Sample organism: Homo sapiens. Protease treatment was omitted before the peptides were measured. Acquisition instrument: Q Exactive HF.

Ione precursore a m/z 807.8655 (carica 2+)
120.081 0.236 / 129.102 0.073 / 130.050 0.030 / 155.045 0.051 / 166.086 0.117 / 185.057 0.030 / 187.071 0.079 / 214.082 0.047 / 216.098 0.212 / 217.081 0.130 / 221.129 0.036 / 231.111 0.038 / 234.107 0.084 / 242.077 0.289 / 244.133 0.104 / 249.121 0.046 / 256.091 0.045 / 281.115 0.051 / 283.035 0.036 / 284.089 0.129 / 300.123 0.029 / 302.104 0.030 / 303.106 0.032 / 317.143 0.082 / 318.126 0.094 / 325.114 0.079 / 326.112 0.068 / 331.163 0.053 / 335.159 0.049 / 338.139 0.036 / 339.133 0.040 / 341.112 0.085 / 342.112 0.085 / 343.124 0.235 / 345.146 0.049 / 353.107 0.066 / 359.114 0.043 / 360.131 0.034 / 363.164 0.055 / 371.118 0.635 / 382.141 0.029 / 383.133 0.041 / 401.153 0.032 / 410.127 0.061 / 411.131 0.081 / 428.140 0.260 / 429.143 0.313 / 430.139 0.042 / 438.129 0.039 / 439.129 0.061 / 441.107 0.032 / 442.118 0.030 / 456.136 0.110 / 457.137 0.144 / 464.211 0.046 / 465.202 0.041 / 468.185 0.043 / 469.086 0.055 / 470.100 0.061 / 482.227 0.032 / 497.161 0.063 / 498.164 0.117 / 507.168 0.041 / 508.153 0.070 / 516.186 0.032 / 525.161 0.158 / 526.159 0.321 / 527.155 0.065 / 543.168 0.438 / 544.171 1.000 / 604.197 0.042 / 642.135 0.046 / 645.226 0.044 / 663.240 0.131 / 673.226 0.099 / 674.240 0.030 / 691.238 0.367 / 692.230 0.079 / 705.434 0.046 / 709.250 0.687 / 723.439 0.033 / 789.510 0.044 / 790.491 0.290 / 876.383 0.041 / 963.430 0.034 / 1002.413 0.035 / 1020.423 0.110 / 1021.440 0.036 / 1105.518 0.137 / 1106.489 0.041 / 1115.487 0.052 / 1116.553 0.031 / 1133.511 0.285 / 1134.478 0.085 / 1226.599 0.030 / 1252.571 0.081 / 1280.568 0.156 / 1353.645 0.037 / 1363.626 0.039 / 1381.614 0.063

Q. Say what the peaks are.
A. y2 at 234.107 | y3 at 335.159 | y4 at 482.227 | b3 at 360.131 | b8 at 876.383 | b9 at 963.430 | b10 at 1020.423 | b11 at 1133.511 | b12 at 1280.568 | b13 at 1381.614 | y2-H2O at 216.098 | y2-NH3 at 217.081 | y3-H2O at 317.143 | y3-NH3 at 318.126 | y4-H2O at 464.211 | y4-NH3 at 465.202 | b10-H2O at 1002.413 | b11-H2O at 1115.487 | b13-H2O at 1363.626 | a11 at 1105.518 | a12 at 1252.571 | a13 at 1353.645 | immonium F at 120.081 | b10 isotope at 1021.440

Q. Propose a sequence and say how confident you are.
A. ETESRGSESGIFTNT (prob. 0.99)

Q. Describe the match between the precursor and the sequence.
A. Error -0.3 ppm vs. calculated m/z 807.8657.